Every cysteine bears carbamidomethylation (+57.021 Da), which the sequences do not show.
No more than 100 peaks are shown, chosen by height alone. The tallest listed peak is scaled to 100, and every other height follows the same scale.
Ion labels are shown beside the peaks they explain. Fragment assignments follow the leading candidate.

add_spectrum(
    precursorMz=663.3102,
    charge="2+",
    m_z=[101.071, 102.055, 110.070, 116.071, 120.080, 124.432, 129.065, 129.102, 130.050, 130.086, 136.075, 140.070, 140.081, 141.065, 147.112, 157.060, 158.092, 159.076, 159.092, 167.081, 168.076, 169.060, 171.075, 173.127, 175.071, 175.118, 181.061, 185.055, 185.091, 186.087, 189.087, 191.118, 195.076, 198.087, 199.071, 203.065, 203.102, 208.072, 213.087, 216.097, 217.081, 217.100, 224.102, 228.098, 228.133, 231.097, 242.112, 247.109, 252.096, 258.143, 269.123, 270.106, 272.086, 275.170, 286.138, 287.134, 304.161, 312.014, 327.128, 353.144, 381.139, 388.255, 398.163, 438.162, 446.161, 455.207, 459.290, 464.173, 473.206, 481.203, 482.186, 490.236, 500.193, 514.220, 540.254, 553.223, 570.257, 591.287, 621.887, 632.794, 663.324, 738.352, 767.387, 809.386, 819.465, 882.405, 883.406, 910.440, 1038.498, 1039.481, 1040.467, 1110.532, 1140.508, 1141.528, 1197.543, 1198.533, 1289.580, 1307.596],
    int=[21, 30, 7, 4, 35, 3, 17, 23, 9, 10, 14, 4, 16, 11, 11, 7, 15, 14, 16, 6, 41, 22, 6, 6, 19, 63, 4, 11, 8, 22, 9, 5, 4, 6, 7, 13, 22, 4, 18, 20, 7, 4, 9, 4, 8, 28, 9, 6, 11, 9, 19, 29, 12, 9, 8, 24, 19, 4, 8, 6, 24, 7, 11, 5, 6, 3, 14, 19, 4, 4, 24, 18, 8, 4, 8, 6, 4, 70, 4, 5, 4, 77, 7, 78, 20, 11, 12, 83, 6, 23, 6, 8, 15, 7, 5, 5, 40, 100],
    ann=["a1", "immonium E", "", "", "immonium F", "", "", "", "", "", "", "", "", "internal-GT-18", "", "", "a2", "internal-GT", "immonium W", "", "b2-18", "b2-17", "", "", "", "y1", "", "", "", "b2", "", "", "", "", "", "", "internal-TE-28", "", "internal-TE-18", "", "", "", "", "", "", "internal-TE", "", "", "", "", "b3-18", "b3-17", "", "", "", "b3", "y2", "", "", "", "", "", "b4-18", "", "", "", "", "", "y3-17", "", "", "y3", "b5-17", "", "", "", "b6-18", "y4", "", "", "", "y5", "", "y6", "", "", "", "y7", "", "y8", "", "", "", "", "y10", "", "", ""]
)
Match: QGTETAFTWER
Match confidence: very high
Elemental formula: C58H84N16O20 | Theoretical neutral mass: 1324.6048 Da | Backbone bonds with an ion: 10 of 10 | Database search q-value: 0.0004 | Neutral mass: 1324.606 Da

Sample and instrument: Enzyme: trypsin. Spectra were acquired on Q Exactive. Fragment peaks have been charge-reduced to 1+ wherever their charge could be determined.